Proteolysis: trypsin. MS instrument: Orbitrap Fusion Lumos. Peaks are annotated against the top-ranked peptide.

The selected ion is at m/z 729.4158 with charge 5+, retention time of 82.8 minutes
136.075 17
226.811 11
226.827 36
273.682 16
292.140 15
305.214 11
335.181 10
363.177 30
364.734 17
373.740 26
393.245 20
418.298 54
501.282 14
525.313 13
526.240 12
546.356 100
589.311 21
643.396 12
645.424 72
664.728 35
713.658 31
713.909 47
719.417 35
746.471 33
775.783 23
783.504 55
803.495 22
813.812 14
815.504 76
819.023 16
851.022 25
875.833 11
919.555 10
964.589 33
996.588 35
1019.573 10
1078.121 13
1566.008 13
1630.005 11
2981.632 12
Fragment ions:
imm. Y 136.075
internal PGH 292.140
tag ion 305.214
internal PGHA 363.177
b1 418.298
y5-CH4SO 525.313
b2 546.356
y5 589.311
b3 645.424
y16^3 664.728
b4 746.471
y19^3 775.783
y12-CH4SO^2 783.504
b5 803.495
y12^2 815.504
y13-CH4SO^2 819.023
y13^2 851.022
y14^2 919.555
y16-CH4SO^2 964.589
y16^2 996.588
b7 1019.573
y17^2 1078.121
y12-CH4SO 1566.008
y12 1630.005
Candidate sequences:
1. [+304.2071]-IQVTGSEGELGIYPGHAPLLTAIK[+304.2071]PGM[+15.9949]IR (confidence 90%)
Mass error: -1.0 ppm
Share of listed intensity explained: 70%
Cleavages seen: 13 of 28
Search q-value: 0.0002
Observed mass: 3642.043 Da